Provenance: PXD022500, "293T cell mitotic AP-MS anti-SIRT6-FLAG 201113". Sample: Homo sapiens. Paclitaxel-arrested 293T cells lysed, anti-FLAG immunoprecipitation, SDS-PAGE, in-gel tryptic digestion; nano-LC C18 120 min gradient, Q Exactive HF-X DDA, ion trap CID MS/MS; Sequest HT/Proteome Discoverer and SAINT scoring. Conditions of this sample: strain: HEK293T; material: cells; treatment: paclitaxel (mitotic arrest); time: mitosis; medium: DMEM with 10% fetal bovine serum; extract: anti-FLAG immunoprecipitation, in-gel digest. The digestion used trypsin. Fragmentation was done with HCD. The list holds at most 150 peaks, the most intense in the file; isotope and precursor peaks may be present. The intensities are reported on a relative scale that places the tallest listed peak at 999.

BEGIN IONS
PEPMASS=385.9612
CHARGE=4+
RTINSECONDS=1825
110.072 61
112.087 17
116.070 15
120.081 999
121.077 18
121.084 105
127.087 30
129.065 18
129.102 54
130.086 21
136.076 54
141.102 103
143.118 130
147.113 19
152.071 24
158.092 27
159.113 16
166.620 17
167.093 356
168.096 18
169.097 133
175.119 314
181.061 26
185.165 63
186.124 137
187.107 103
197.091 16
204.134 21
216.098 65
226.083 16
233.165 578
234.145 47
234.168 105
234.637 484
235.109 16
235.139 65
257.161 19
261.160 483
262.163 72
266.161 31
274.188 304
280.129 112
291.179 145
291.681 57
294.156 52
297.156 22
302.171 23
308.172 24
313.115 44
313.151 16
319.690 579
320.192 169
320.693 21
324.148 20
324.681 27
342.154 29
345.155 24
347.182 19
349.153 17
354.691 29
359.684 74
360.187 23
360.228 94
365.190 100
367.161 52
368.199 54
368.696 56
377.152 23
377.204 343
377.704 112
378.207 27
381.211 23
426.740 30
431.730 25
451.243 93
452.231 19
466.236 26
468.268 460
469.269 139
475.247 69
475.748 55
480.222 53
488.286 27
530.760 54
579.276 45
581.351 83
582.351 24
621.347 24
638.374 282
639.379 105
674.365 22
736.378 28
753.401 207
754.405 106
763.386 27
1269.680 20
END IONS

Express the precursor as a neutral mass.
The neutral mass is 1539.816 Da, from (m/z − 1.00728) × 4.

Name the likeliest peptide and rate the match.
FLVSQNVDGLH(cam)VR - 0.90

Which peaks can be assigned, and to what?
ion	m/z
imm. F	120.081
y5(2+)	319.690
a2	233.165
y3(2+)	234.637
b2	261.160
y3	468.268
y6(2+)	377.204
y1	175.119
y2	274.188
y5	638.374
y6	753.401
y5(2+) M+1	320.192
y4(2+)	291.179
y3 M+1	469.269
int VS-18	169.097
y6(2+) M+1	377.704
y6 M+1	754.405
y5 M+1	639.379
a2 M+1	234.168
imm. F M+1	121.084
int VS	187.107
int GLH(cam)	365.190
b3	360.228
y3-17	451.243
y4	581.351
b2 M+1	262.163
y8-17(2+)	475.247
y3(2+) M+1	235.139
int SQ	216.098
imm. H	110.072
y4(2+) M+1	291.681
y8-17(2+) M+1	475.748
y6-18(2+)	368.199
int DGLH(cam)	480.222
int H(cam)V	294.156
int H(cam)V-28	266.161
y7(2+)	426.740
y6-17	736.378
y6(2+) M+2	378.207
y1-17	158.092
y4 M+1	582.351
int LH(cam)	308.172
y5-17	621.347
y5(2+) M+2	320.693
y2-17	257.161
imm. R-17	112.087
int VS-28	159.113